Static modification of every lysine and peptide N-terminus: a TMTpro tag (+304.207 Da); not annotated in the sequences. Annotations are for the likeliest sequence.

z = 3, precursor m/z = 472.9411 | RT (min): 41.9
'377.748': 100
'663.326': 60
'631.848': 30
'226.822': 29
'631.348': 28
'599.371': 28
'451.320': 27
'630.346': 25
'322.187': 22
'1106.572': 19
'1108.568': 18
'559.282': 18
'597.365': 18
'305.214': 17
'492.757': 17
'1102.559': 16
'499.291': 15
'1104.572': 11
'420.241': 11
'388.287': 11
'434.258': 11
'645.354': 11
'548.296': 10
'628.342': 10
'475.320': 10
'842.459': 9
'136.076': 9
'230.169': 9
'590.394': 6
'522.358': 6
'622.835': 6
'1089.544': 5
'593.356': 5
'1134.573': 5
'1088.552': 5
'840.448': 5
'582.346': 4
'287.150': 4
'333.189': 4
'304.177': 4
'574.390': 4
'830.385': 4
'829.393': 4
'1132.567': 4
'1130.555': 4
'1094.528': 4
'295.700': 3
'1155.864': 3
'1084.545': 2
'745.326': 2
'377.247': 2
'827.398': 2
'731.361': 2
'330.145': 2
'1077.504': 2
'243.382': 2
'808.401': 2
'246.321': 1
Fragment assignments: 451.320 = y1 +K, 377.748 = y3²⁺ +FR, 499.291 = y6²⁺ +GAD, 420.241 = b1 +D, 548.296 = b3 +GA, 663.326 = b4 +D, 590.394 = y2-NH3, 295.700 = y2-NH3²⁺, 305.214 = whole tag
Assignment: DGADFRK
ID confidence: 0.75
Alternative assignments: something else (0.25)
Neutral mass: 1415.801 Da

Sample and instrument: Digestion of the proteins employed trypsin. The instrument was Orbitrap Fusion Lumos.